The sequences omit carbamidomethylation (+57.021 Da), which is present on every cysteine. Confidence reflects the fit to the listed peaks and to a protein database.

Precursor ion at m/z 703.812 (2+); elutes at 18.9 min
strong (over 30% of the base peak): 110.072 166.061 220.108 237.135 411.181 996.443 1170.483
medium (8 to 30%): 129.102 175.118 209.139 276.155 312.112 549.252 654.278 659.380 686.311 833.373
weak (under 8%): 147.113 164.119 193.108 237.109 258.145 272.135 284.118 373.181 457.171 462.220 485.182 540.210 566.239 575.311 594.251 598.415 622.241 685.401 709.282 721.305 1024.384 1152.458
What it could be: unknown

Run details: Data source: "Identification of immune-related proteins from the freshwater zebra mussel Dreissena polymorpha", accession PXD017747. Species sampled: Dreissena polymorpha. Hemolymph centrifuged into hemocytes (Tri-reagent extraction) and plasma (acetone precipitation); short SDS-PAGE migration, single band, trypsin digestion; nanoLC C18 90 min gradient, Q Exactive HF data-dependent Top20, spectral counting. The enzyme used for digestion was trypsin. Data acquired on Q Exactive HF.